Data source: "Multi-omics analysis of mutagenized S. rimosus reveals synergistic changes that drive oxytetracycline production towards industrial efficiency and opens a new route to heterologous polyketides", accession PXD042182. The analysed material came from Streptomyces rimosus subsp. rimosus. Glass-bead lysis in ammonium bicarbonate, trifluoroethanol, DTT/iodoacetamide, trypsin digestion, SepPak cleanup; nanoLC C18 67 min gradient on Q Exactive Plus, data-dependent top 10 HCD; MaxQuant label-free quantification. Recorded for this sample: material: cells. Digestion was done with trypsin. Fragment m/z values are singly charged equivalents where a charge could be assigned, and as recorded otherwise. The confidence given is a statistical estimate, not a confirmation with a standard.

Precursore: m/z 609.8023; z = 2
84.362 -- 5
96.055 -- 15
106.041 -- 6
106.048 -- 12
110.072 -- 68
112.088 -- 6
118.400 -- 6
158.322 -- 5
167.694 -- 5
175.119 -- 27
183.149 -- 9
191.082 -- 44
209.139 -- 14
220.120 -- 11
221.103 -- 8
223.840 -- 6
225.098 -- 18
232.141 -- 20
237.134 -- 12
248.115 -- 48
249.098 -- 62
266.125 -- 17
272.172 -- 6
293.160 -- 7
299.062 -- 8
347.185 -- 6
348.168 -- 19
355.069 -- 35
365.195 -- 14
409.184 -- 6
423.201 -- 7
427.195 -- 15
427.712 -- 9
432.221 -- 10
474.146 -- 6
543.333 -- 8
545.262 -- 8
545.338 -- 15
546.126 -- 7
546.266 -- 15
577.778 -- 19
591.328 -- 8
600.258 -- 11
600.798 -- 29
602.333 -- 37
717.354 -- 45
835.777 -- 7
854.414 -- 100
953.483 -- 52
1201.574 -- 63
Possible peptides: {"QHVHDAVAEGR": "99%"}
Modified residues: none
Monoisotopic mass: 1217.5901 Da
Mass error: -0.1 ppm
Cleavages seen: 7 of 10
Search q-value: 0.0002
Protein match: Anti-sigma factor antagonist (rsbV4, A0ABY3YZZ3)
Position in protein: 44-54
Observed mass: 1217.590 Da
Order not fixed by the main ion series: Q1-H2, A6-V7, A8-E9
Interpreted peaks:
84.362 -- 5 n/a
96.055 -- 15 n/a
106.041 -- 6 n/a
106.048 -- 12 n/a
110.072 -- 68 immonium H
112.088 -- 6 immonium R-17
118.400 -- 6 n/a
158.322 -- 5 n/a
167.694 -- 5 n/a
175.119 -- 27 y1
183.149 -- 9 n/a
191.082 -- 44 n/a
209.139 -- 14 HV-28 internal
220.120 -- 11 n/a
221.103 -- 8 n/a
223.840 -- 6 n/a
225.098 -- 18 n/a
232.141 -- 20 y2
237.134 -- 12 HV internal
248.115 -- 48 b2-18
249.098 -- 62 b2-17
266.125 -- 17 b2
272.172 -- 6 n/a
293.160 -- 7 n/a
299.062 -- 8 n/a
347.185 -- 6 b3-18
348.168 -- 19 b3-17
355.069 -- 35 n/a
365.195 -- 14 b3
409.184 -- 6 n/a
423.201 -- 7 VHDA internal
427.195 -- 15 n/a
427.712 -- 9 y8(2+)
432.221 -- 10 y4
474.146 -- 6 n/a
543.333 -- 8 n/a
545.262 -- 8 n/a
545.338 -- 15 n/a
546.126 -- 7 n/a
546.266 -- 15 n/a
577.778 -- 19 n/a
591.328 -- 8 n/a
600.258 -- 11 b5-17
600.798 -- 29 prec-18(2+)
602.333 -- 37 y6
717.354 -- 45 y7
835.777 -- 7 n/a
854.414 -- 100 y8
953.483 -- 52 y9
1201.574 -- 63 n/a